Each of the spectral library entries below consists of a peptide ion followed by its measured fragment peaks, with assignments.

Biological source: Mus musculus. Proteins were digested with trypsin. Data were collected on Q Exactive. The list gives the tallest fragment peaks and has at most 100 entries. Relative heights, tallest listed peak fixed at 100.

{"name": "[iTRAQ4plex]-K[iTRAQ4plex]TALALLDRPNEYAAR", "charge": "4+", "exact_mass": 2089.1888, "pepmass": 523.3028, "mz_values": [101.0710, 102.0550, 110.0710, 120.0810, 133.0430, 136.0760, 145.1080, 157.1340, 158.0920, 159.0920, 163.1180, 171.1130, 175.1190, 181.0970, 199.1080, 228.1830, 230.1980, 232.1410, 240.0980, 245.6840, 246.1570, 258.1930, 259.1870, 272.1710, 273.1870, 281.2010, 288.1750, 291.2150, 295.2000, 301.1990, 337.7440, 338.1820, 345.2250, 347.2120, 351.7410, 362.2520, 371.2470, 371.2770, 387.2600, 402.2460, 412.2330, 420.7810, 422.2560, 428.2730, 438.2830, 448.2690, 452.2230, 455.2940, 460.2520, 461.2560, 462.2830, 464.2980, 477.2960, 480.2590, 484.3620, 488.7520, 491.3320, 496.8110, 500.2560, 505.8160, 514.8210, 516.3760, 535.7750, 536.2720, 546.2650, 561.3490, 563.2950, 573.3360, 574.3400, 575.3430, 580.2890, 592.2850, 602.8070, 604.8660, 616.3780, 624.3840, 624.8510, 659.3490, 662.3280, 663.3450, 672.4220, 674.4290, 676.3810, 694.8680, 701.4680, 728.3580, 733.4020, 746.3810, 751.4100, 787.4450, 787.5160, 820.3940, 837.4510, 840.5570, 862.4450, 900.4640, 900.5630, 909.4730, 991.4880, 1010.6280], "intensity_values": [8, 13, 47, 22, 7, 24, 43, 7, 10, 10, 9, 6, 35, 13, 8, 8, 7, 11, 7, 8, 7, 16, 7, 8, 11, 17, 16, 100, 22, 6, 12, 8, 10, 6, 13, 12, 9, 8, 15, 13, 7, 12, 9, 9, 53, 7, 8, 10, 24, 30, 9, 11, 10, 8, 9, 19, 8, 8, 15, 27, 16, 9, 9, 12, 8, 13, 31, 17, 26, 32, 12, 7, 19, 21, 13, 12, 13, 21, 6, 12, 7, 12, 9, 36, 28, 8, 12, 14, 16, 18, 7, 19, 6, 8, 12, 7, 9, 6, 10, 6], "assignment": ["", "Imm-E", "", "", "", "Imm-Y", "cleaved tag", "", "y1-NH3", "", "", "", "y1", "", "", "", "", "", "", "", "y2", "", "", "", "", "", "", "", "b3++", "", "", "", "", "", "b4++", "", "", "", "b5++", "", "", "", "", "", "", "", "", "", "", "", "", "", "", "y4", "", "y8++", "", "", "", "", "", "", "", "", "y9++", "", "", "", "", "", "", "", "y10++", "", "", "", "", "y11++", "", "", "", "", "", "y12++", "", "", "", "", "y13++", "", "", "y7", "y15++", "", "", "", "", "", "", ""]}
Reliability: very high

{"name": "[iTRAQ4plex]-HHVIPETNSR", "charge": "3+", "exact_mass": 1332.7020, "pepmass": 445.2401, "mz_values": [110.0710, 136.0760, 136.0870, 138.0660, 145.1080, 145.1140, 147.0660, 149.0450, 157.1340, 158.0920, 166.0610, 167.0560, 175.1190, 179.0650, 181.1090, 185.1290, 192.0770, 196.1200, 199.1080, 209.1030, 210.1180, 223.0640, 225.0430, 227.1030, 228.1140, 228.1820, 237.0980, 245.1250, 245.6540, 246.1930, 256.1080, 259.1550, 259.6510, 273.1350, 278.1980, 282.1680, 287.1510, 291.2150, 300.1450, 301.1300, 301.1990, 302.1950, 304.1770, 322.1870, 324.9860, 341.0180, 342.9970, 344.1890, 344.6800, 352.1720, 352.6930, 353.1940, 358.1860, 359.0280, 359.1670, 370.2220, 371.1930, 372.1670, 376.1940, 387.2480, 388.2320, 388.7120, 391.2320, 393.7050, 397.1610, 404.2560, 405.2580, 416.1570, 416.2260, 419.2270, 424.2190, 427.7350, 433.1830, 457.2560, 477.2420, 485.2500, 515.3320, 518.2960, 533.2850, 550.3110, 551.2950, 561.2780, 567.3210, 568.3220, 578.3050, 588.2740, 606.2850, 685.3260, 686.3110, 703.3370, 705.3840, 746.3740, 776.4190], "intensity_values": [65, 2, 1, 2, 5, 1, 3, 9, 7, 1, 3, 1, 4, 1, 6, 2, 6, 1, 3, 20, 3, 1, 3, 2, 2, 4, 1, 1, 3, 1, 1, 1, 2, 19, 3, 5, 1, 29, 1, 15, 3, 1, 9, 23, 4, 28, 1, 2, 2, 2, 2, 61, 3, 22, 1, 1, 5, 3, 1, 2, 13, 10, 2, 1, 3, 2, 58, 1, 4, 18, 1, 2, 1, 2, 8, 1, 2, 4, 1, 2, 5, 2, 4, 100, 1, 1, 6, 1, 2, 16, 7, 1, 2], "assignment": ["Imm-H", "", "", "", "cleaved tag", "", "", "", "", "y1-NH3", "", "", "y1", "", "", "", "", "", "", "", "b2++", "", "", "", "", "", "", "y2-NH3", "", "", "", "", "b3++", "", "", "b1", "", "", "", "", "", "", "", "", "", "", "", "", "", "y6++", "", "", "y3-H2O", "", "y3-NH3", "", "", "", "y3", "", "", "", "a2", "", "", "", "", "", "", "b2", "", "", "", "", "y4", "", "", "b3", "", "", "", "", "", "", "", "y5-H2O", "y5", "y6-H2O", "y6-NH3", "y6", "", "", ""]}
Reliability: very high

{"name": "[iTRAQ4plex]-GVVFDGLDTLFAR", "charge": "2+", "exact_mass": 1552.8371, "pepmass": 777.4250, "mz_values": [101.0710, 110.0710, 120.0810, 136.0760, 145.1090, 158.0920, 159.0910, 174.1340, 175.1190, 183.1490, 197.1280, 202.1300, 211.1430, 213.1600, 215.1380, 216.0970, 219.1130, 227.1390, 229.1290, 230.0800, 230.1120, 240.0870, 244.0920, 244.1770, 246.1560, 247.1070, 251.1020, 255.1330, 258.0900, 260.1350, 263.1020, 273.2040, 274.1510, 280.1650, 291.2150, 298.1760, 300.2150, 301.1980, 303.1200, 312.1550, 334.1380, 348.2350, 360.2010, 362.1330, 362.2070, 367.1970, 372.2720, 376.1980, 390.2820, 393.2240, 395.1930, 400.2670, 403.2430, 404.2980, 418.1950, 430.2410, 431.2350, 461.3220, 466.1810, 480.2810, 506.3090, 519.3400, 543.3250, 544.3210, 547.3360, 548.2370, 548.3540, 563.3290, 573.2800, 597.2870, 607.3550, 649.2770, 659.3480, 662.3590, 690.3930, 695.4210, 705.3530, 719.3820, 722.3840, 730.3860, 803.4750, 832.4700, 835.4680, 842.3800, 858.4860, 892.4880, 933.5200, 947.4910, 972.5480, 990.4900, 1007.5140, 1030.5330, 1038.4880, 1046.5601, 1055.5129, 1154.5830, 1154.7310, 1253.6510, 1352.7260, 1409.7410], "intensity_values": [4, 6, 33, 36, 14, 9, 9, 16, 46, 26, 4, 54, 6, 4, 6, 5, 4, 5, 8, 6, 5, 6, 5, 4, 12, 4, 8, 18, 5, 4, 6, 55, 7, 5, 43, 6, 8, 100, 16, 5, 5, 4, 5, 4, 4, 4, 28, 9, 14, 6, 10, 61, 4, 5, 7, 26, 15, 4, 4, 7, 9, 7, 21, 12, 9, 4, 10, 7, 4, 4, 79, 4, 24, 17, 16, 8, 4, 12, 8, 11, 7, 5, 4, 4, 6, 85, 4, 10, 4, 4, 30, 5, 4, 13, 5, 56, 4, 31, 5, 35], "assignment": ["", "", "Imm-F", "", "cleaved tag", "y1-NH3", "", "a1", "y1", "", "TL-H2O internal", "b1", "", "", "TL internal", "", "FA internal", "", "y2-NH3", "", "", "", "", "", "y2", "", "", "", "", "", "FD internal", "a2", "", "", "", "", "", "b2", "", "", "", "", "", "", "TLF internal", "", "a3", "y3-NH3", "", "y3", "", "b3", "", "", "", "", "", "", "", "", "y4", "a4", "", "", "b4", "", "", "", "", "", "y5", "", "", "b5", "", "", "y6-NH3", "b6", "y6", "", "", "b7", "y7", "", "", "y8", "", "b8", "", "y9-NH3", "y9", "b9-H2O", "", "", "", "y10", "", "y11", "y12", ""]}
Reliability: very high

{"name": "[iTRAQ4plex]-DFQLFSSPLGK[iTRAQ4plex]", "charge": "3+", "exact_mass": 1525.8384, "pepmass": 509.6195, "mz_values": [110.0710, 120.0810, 133.0430, 136.0760, 145.1090, 157.0970, 159.0920, 169.1340, 175.1190, 177.1020, 183.1120, 183.1490, 185.0920, 197.1280, 207.1380, 211.1440, 215.1030, 216.1830, 217.0970, 217.1330, 228.0520, 228.1810, 230.1980, 244.1770, 245.1280, 246.1560, 246.1930, 254.1380, 255.1450, 257.1390, 258.1930, 259.1800, 260.1360, 268.1360, 274.1520, 276.1010, 279.6900, 287.1750, 291.2150, 324.7140, 343.2440, 344.1970, 346.2320, 348.2360, 349.1990, 358.2120, 362.2520, 371.2770, 372.2370, 393.2260, 404.2990, 407.2050, 415.2330, 424.2310, 442.2780, 445.2170, 448.2670, 461.3210, 462.2840, 471.3050, 481.2600, 488.2820, 492.2960, 504.3160, 507.2690, 529.2790, 533.2610, 535.2630, 551.3670, 556.3630, 558.3740, 567.3610, 570.3730, 575.3160, 578.3270, 620.3540, 631.3230, 633.2930, 641.4110, 645.4050, 646.3440, 647.3480, 647.4190, 648.3490, 648.4210, 685.4370, 696.4210, 704.3310, 705.3730, 712.4460, 723.3480, 732.4400, 742.3950, 761.5040, 783.4860, 795.4150, 864.4350, 872.5310, 873.5380, 874.5950], "intensity_values": [31, 68, 3, 17, 32, 3, 7, 4, 12, 4, 3, 15, 3, 4, 3, 7, 6, 3, 4, 3, 4, 4, 10, 5, 7, 6, 3, 3, 3, 6, 33, 7, 6, 4, 3, 10, 17, 8, 77, 4, 3, 6, 4, 56, 4, 3, 10, 10, 3, 4, 26, 11, 5, 12, 3, 3, 3, 32, 4, 8, 8, 3, 3, 4, 12, 4, 6, 74, 13, 4, 35, 6, 3, 4, 4, 8, 3, 6, 5, 7, 3, 3, 6, 42, 100, 4, 3, 5, 3, 3, 3, 6, 3, 17, 3, 5, 6, 4, 7, 7], "assignment": ["", "Imm-F", "", "", "cleaved tag", "SP-CO internal", "", "", "", "", "", "PL-CO internal", "SP internal", "", "", "PL internal", "", "", "", "", "", "", "", "", "", "", "", "", "", "", "", "", "b1", "", "", "", "y4++", "", "y1", "", "", "", "", "y2", "", "y6-NH3++", "", "", "", "", "", "b2", "", "", "", "", "", "y3", "", "", "", "y8-NH3++", "", "", "a3", "", "", "b3", "", "", "y4", "", "", "", "", "a4", "b4-NH3", "", "", "y5", "", "", "", "b4", "", "", "", "", "", "", "", "y6", "", "", "", "b5", "b6-H2O", "", "", ""]}
Reliability: very high